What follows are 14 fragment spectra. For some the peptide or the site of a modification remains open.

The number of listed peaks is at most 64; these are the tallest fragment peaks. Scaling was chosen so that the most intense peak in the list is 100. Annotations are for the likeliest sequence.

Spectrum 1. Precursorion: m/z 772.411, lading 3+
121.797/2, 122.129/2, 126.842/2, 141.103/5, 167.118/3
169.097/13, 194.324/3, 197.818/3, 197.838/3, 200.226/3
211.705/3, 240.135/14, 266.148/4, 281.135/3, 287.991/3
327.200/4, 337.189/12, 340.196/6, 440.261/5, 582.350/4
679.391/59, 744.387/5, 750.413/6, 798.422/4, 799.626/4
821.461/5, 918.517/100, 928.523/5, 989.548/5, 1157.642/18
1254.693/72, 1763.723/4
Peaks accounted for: y4+ (440.261); y7+ (679.391); y7++ (340.196); y8+ (750.413); y9+ (821.461); y10+ (918.517); y11+ (989.548); y13+ (1157.642); y14+ (1254.693); b9+ (744.387); internal PA-CO (141.103); internal PA (169.097); internal PAA (240.135); internal PPA (266.148); internal AALA (327.200); internal PPAA (337.189)
Top candidate: SSSAGVAALAASSPPAAPAAPAAPAPR picked at isotope +1
Match confidence: fairly high, 90%
Mods: none | Explained intensity: 86% | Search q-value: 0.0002 | From protein: Uncharacterized protein LOC113495041 isoform X1 (LOC113495041, A0A7E5VM60) | Species: Trichoplusia ni

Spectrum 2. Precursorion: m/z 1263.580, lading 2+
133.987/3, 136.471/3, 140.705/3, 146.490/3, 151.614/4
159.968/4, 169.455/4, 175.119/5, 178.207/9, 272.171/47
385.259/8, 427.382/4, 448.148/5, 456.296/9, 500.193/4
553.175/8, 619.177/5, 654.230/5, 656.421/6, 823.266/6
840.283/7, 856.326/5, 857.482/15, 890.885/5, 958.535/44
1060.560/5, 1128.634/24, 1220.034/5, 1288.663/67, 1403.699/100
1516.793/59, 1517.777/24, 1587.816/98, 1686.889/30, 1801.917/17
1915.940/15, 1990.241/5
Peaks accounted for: y1+ (175.119); y2+ (272.171); y3+ (385.259); y4+ (456.296); y6+ (656.421); y8+ (857.482); y9+ (958.535); y11+ (1128.634); y12+ (1288.663); y13+ (1403.699); y14+ (1516.793); y15+ (1587.816); y16+ (1686.889); y17+ (1801.917); y18+ (1915.940); b4+ (448.148); b7+ (840.283); b7-NH3+ (823.266); internal C[Carbamidomethyl]YND (553.175)
Top candidate: ADTC[Carbamidomethyl]YNDVALDC[Carbamidomethyl]GITSNSLALPR
Match confidence: high, 99%
Mods: carbamidomethylation on C4 and carbamidomethylation on C12 | Explained intensity: 85% | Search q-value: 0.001 | From protein: Ferritin light chain (Fer2LCH, A0A7E5WUT2) | Species: Trichoplusia ni

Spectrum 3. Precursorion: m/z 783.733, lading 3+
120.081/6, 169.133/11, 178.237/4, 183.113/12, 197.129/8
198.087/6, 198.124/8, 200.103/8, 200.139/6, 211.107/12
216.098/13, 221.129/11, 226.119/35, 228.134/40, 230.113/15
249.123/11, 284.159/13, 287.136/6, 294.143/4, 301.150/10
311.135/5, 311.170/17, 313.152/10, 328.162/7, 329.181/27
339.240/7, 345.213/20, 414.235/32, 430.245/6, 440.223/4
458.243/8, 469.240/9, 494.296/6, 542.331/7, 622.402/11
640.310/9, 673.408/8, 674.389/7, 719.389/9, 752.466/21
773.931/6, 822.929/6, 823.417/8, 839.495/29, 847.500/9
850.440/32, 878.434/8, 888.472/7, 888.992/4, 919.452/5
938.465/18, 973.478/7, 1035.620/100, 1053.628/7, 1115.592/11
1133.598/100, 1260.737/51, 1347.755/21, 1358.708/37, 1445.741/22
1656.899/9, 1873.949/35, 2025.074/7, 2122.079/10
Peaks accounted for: y3+ (345.213); y5+ (640.310); y7+ (850.440); y8++ (469.240); y10+ (1133.598); y12+ (1358.708); y13+ (1445.741); y15++ (822.929); y17+ (1873.949); y19+ (2122.079); b2+ (228.134); b3+ (329.181); y4-H3PO4+ (414.235); y5-H3PO4+ (542.331); y7-H3PO4+ (752.466); y8-H3PO4+ (839.495); y8-H2O+ (919.452); y10-H3PO4+ (1035.620); y10-H2O+ (1115.592); y12-H3PO4+ (1260.737); y13-H3PO4+ (1347.755); y13-H3PO4++ (674.389); y15-H3PO4++ (773.931); y16-NH3++ (878.434); y17-H3PO4++ (888.472); b2-NH3+ (211.107); b3-H2O+ (311.170); b4-H2O+ (458.243); b9-H2O+ (973.478); a2+ (200.139); internal PV-CO (169.133); internal PV (197.129); internal NT-H2O (198.087); internal PQ-CO (198.124); internal QA (200.103); internal NT (216.098); internal TF-CO (221.129); internal PQ (226.119); internal TQ (230.113); internal TF (249.123); internal PVS (284.159); internal AQS (287.136); internal TQA (301.150); internal QSP (313.152); internal QAQ (328.162); internal PIK (339.240); internal PVSPI (494.296); Imm-F (120.081)
Top candidate: INTFTQAQSPQPVSPIKS[Phospho]PTK
Match confidence: high, 98%
Mods: phosphorylation on S18 | Explained intensity: 88% | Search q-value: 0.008 | From protein: Drebrin-like protein (LOC113497588, A0A7E5VXH4) | Species: Trichoplusia ni

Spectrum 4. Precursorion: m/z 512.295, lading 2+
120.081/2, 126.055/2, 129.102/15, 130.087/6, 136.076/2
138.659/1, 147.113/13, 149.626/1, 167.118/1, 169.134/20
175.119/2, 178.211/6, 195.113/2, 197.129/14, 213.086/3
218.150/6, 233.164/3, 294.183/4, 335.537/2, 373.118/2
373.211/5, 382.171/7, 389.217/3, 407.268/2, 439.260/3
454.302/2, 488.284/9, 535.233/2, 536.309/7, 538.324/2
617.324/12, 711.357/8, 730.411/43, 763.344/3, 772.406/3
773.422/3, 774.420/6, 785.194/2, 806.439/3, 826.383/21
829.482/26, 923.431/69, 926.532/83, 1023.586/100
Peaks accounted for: y1+ (147.113); y2+ (218.150); y4+ (389.217); y5+ (488.284); y6+ (617.324); y7+ (730.411); y8+ (829.482); y9+ (926.532); b2+ (195.113); b3+ (294.183); b4+ (407.268); b5+ (536.309); b8+ (806.439); y1-H2O+ (129.102); y1-NH3+ (130.087); a2+ (167.118); precursor+ (1023.586); internal PV-CO (169.134); internal PV (197.129); internal PVLEV (538.324)
Top candidate: PPVLEVGNAK
Match confidence: high, 99%
Mods: none | Explained intensity: 70% | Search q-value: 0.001 | From protein: Protein argonaute-2-like (LOC113497680, A0A7E5VYF7) | Species: Trichoplusia ni

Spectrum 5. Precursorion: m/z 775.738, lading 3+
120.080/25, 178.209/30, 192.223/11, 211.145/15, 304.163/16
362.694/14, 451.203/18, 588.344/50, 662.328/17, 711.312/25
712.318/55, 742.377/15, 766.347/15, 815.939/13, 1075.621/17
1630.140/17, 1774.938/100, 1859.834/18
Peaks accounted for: y5+ (588.344); y9+ (1075.621); y16+ (1774.938); y20+++ (742.377); b3+ (304.163); b4+ (451.203); Imm-F (120.080)
Top candidate: VGFM[Oxidation]VPVEGTTDQFLVGVERK picked at isotope +1
Match confidence: fairly high, 90%
Mods: oxidation on M4 | Explained intensity: 51% | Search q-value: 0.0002 | From protein: Regucalcin (LOC113500261, A0A7E5W7X7) | Species: Trichoplusia ni

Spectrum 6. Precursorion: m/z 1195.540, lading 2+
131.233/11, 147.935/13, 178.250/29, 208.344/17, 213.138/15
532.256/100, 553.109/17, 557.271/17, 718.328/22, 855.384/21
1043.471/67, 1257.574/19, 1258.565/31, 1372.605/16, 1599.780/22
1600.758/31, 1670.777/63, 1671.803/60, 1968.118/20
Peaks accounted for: y4+ (532.256); y5+ (718.328); y6+ (855.384); y8+ (1043.471); y10+ (1257.574); y13+ (1599.780); y14+ (1670.777)
Top candidate: SADGSDSVATQIVDSTHWPEMR picked at isotope +1
Match confidence: fairly high, 90%
Mods: none | Explained intensity: 53% | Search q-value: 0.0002 | From protein: Diphosphomevalonate decarboxylase (LOC113499532, A0A7E5W5D7) | Species: Trichoplusia ni

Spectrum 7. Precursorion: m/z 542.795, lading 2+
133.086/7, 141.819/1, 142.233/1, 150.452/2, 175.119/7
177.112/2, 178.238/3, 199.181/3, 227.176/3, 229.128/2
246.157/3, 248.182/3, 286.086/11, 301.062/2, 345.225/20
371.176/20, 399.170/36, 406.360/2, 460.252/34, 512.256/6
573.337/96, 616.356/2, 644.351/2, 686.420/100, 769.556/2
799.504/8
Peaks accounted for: y1+ (175.119); y2+ (246.157); y3+ (345.225); y4+ (460.252); y5+ (573.337); y6+ (686.420); y7+ (799.504); b3+ (286.086); b4+ (399.170); b5+ (512.256); y2-NH3+ (229.128); a4+ (371.176); internal LL-CO (199.181); internal LL (227.176)
Top candidate: C[Pyro-carbamidomethyl]AALLLDVAR
Match confidence: medium, 70%

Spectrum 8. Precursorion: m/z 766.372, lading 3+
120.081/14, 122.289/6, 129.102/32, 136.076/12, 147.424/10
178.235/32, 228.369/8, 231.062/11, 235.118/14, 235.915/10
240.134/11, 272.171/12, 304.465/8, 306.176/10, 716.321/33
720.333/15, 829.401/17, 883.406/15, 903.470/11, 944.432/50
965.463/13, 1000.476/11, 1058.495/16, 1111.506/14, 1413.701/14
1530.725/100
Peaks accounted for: y2+ (272.171); y6+ (716.321); y7+ (829.401); y8+ (944.432); b2+ (235.118); b7+ (720.333); b8+ (883.406); b10+ (1111.506); y17-NH3++ (965.463); Imm-Y (136.076)
Top candidate: HPDADALYVEKIDLGEEEPR picked at isotope +1
Match confidence: fairly high, 90%
Mods: none | Explained intensity: 39% | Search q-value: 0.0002

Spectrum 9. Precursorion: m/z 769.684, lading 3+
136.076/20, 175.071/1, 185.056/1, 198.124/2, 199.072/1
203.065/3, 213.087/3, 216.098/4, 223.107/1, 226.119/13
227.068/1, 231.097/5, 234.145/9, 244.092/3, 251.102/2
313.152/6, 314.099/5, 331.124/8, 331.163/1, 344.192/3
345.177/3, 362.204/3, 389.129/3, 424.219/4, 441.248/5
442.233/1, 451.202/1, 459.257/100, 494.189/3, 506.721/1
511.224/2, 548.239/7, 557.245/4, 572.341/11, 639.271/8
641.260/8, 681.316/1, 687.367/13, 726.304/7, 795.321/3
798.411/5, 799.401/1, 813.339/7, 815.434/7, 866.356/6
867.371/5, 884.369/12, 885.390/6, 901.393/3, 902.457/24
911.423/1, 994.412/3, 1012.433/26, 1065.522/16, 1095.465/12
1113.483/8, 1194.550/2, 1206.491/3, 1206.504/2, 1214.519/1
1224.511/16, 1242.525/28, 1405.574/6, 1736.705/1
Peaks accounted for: y2+ (234.145); y3+ (362.204); y4+ (459.257); y5+ (572.341); y6+ (687.367); y7+ (815.434); y8+ (902.457); y9+ (1065.522); b2+ (203.065); b4+ (389.129); b6+ (639.271); b7+ (726.304); b8+ (813.339); b9+ (884.369); b10+ (1012.433); b10++ (506.721); b11+ (1113.483); b11++ (557.245); b12+ (1242.525); b13+ (1405.574); y3-H2O+ (344.192); y3-NH3+ (345.177); y4-H2O+ (441.248); y4-NH3+ (442.233); b2-H2O+ (185.056); b3-H2O+ (314.099); b8-H2O+ (795.321); b9-H2O+ (866.356); b11-H2O+ (1095.465); b11-H2O++ (548.239); b12-H2O+ (1224.511); a2+ (175.071); internal PQ-CO (198.124); internal TE-H2O (213.087); internal SQ (216.098); internal YS-CO (223.107); internal PQ (226.119); internal TE (231.097); internal QD (244.092); internal YS (251.102); internal PQS (313.152); internal SQD (331.124); internal YSQD (494.189); Imm-Y (136.076)
Top candidate: DSEGIHSSAQTEYSQDIPQSK
Match confidence: high, 99%
Mods: none | Explained intensity: 89% | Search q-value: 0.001 | From protein: 5'-AMP-activated protein kinase subunit beta-1 (LOC113497553, A0A7E5VX75) | Species: Trichoplusia ni

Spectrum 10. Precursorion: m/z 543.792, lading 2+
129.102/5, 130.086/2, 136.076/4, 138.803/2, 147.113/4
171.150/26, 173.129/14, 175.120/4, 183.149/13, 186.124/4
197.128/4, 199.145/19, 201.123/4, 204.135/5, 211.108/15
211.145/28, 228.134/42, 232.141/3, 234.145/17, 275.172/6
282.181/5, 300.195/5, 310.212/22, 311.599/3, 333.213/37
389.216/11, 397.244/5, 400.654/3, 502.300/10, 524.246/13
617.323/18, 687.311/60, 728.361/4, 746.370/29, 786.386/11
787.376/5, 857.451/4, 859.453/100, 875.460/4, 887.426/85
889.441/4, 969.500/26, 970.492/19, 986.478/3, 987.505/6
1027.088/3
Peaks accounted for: y1+ (147.113); y2+ (204.135); y3+ (275.172); y4+ (389.216); y5+ (502.300); y6+ (617.323); y7+ (746.370); y8+ (859.453); y9+ (987.505); b2+ (228.134); y1-H2O+ (129.102); y1-NH3+ (130.086); y2-H2O+ (186.124); y7-H2O+ (728.361); y9-H2O+ (969.500); y9-NH3+ (970.492); b2-NH3+ (211.108)
Top candidate: VQLEN[Deamidated]INAGK
Match confidence: high, 99%
Mods: deamidation on N5 | Explained intensity: 43% | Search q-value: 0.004

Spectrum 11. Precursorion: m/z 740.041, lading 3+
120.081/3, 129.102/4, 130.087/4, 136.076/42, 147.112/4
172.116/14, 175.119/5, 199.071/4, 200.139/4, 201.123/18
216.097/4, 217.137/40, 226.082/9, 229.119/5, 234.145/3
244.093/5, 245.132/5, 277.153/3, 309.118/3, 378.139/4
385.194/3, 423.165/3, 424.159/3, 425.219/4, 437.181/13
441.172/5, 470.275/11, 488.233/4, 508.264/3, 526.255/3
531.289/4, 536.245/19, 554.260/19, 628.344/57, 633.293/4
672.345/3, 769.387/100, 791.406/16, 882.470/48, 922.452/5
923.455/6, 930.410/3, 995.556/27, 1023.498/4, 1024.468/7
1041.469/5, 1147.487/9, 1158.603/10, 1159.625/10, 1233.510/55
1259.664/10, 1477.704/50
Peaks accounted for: y1+ (147.112); y2+ (234.145); y4+ (470.275); y7+ (769.387); y7++ (385.194); y8+ (882.470); y9+ (995.556); y10+ (1158.603); y11+ (1259.664); b2+ (244.093); y1-H2O+ (129.102); y1-NH3+ (130.087); b2-H2O+ (226.082); b4-H2O+ (441.172); b5-H2O+ (554.260); b10-H2O+ (1041.469); a2+ (216.097); internal YI (277.153); internal PSDH (437.181); internal PSDHV (536.245); Imm-Y (136.076)
Top candidate: ENTNIGSELTYILPSDHVSK picked at isotope +1
Match confidence: fairly high, 90%
Mods: none | Explained intensity: 49% | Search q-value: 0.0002

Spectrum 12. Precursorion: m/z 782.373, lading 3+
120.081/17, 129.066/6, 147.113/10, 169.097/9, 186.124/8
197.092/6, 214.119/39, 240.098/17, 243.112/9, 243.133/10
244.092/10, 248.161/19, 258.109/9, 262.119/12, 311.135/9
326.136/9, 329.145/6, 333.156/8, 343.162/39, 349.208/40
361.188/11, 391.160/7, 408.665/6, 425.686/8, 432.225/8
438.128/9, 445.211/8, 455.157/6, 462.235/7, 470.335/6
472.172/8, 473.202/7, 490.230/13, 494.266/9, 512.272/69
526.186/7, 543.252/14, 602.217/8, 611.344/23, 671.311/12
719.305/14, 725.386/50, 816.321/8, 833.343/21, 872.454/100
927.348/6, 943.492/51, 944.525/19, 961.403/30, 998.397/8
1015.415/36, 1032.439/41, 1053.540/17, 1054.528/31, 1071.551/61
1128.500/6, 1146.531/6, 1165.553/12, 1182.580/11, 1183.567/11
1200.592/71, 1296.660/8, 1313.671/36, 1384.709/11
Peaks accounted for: y1+ (147.113); y2+ (248.161); y3+ (349.208); y4+ (512.272); y5+ (611.344); y6+ (725.386); y7+ (872.454); y8+ (943.492); y9+ (1071.551); y10+ (1200.592); y11+ (1313.671); y12+ (1384.709); b2+ (214.119); b3+ (343.162); b4+ (490.230); b6+ (719.305); b7+ (833.343); b8+ (961.403); b9+ (1032.439); y4-H2O+ (494.266); y9-H2O+ (1053.540); y9-NH3+ (1054.528); y10-H2O+ (1182.580); y10-NH3+ (1183.567); y11-NH3+ (1296.660); b2-NH3+ (197.092); b3-NH3+ (326.136); b4-NH3+ (473.202); b7-NH3+ (816.321); b9-NH3+ (1015.415); b10-NH3+ (1128.500); a2+ (186.124); a4+ (462.235); internal EQ-H2O (240.098); internal NQ (243.112); internal LE (243.133); internal NE (244.092); internal EQ (258.109); internal FN (262.119); internal EQA-H2O (311.135); internal EQA (329.145); internal AFN (333.156); internal FNV (361.188); internal NEF (391.160); internal AFNV (432.225); Imm-F (120.081)
Top candidate: VNEFNN[Deamidated]NQALEQAFNVYTTK
Match confidence: low, 55%
Alternatives: VNEFN[Deamidated]NNQALEQAFNVYTTK [low, 40%]; VNEFNNN[Deamidated]QALEQAFNVYTTK [very low, 5%]
From protein: Atlastin-like isoform X1 (LOC113501762, A0A7E5WDP5) | Species: Trichoplusia ni

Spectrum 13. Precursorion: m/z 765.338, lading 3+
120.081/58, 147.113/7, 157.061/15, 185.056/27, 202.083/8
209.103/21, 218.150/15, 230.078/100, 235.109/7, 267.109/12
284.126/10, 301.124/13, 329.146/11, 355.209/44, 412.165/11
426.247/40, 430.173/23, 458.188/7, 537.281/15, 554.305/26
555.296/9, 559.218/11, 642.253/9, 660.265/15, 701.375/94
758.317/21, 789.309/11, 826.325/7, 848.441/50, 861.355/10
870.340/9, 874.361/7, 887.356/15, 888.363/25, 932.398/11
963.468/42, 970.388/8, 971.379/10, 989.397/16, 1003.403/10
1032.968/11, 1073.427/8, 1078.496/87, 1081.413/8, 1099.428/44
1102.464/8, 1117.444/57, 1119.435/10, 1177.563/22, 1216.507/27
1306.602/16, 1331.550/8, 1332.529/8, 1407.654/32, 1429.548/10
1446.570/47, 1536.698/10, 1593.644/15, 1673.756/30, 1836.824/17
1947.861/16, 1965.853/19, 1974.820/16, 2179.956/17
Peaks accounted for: y1+ (147.113); y2+ (218.150); y3+ (355.209); y4+ (426.247); y5+ (554.305); y6+ (701.375); y7+ (848.441); y8+ (963.468); y9+ (1078.496); y10+ (1177.563); y11+ (1306.602); y12+ (1407.654); y13+ (1536.698); y14+ (1673.756); y15+ (1836.824); y16+ (1965.853); y17++ (1032.968); b2+ (230.078); b3+ (329.146); b4+ (458.188); b6+ (758.317); b7+ (887.356); b9+ (1117.444); b10+ (1216.507); b11+ (1331.550); b12+ (1446.570); b13+ (1593.644); y5-NH3+ (537.281); y16-H2O+ (1947.861); b8-NH3+ (971.379); b9-H2O+ (1099.428); b12-NH3+ (1429.548); a2+ (202.083); internal AH (209.103); internal HE (267.109); internal EYH (430.173); internal EYHE (559.218); Imm-F (120.081)
Top candidate: N[Deamidated]NVEYHETEVDDFFQAHAK
Match confidence: low, 60%
Alternatives: NN[Deamidated]VEYHETEVDDFFQAHAK [low, 40%]

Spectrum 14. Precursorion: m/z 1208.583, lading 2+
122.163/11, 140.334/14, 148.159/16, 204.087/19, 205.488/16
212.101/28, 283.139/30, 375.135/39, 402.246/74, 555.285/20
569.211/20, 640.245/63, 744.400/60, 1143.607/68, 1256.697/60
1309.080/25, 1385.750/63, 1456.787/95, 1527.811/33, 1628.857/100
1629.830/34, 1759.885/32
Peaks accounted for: y3+ (402.246); y6+ (744.400); y10+ (1143.607); y11+ (1256.697); y12+ (1385.750); y13+ (1456.787); y14+ (1527.811); y15+ (1628.857); y16+ (1759.885); b3+ (375.135); b5-NH3+ (569.211); b6-NH3+ (640.245); internal PN (212.101); internal PNA (283.139)
Top candidate: QDMPNAMTAAELTNALNLN[Deamidated]NLR
Match confidence: medium, 80%
Alternatives: QDMPNAMTAAELTNALN[Deamidated]LNNLR [very low, 5%]
From protein: ADP-ribosylation factor (LOC118271968, A0A2H1VE15) | Species: Spodoptera frugiperda

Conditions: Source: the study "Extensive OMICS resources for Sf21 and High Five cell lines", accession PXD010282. The study covers Spodoptera frugiperda and Trichoplusia ni. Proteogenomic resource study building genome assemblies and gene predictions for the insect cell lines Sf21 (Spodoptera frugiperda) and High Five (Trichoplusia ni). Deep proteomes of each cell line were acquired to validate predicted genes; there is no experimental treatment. Digestion was done with trypsin. Fragments with a clear isotope pattern were recalculated as singly charged ions.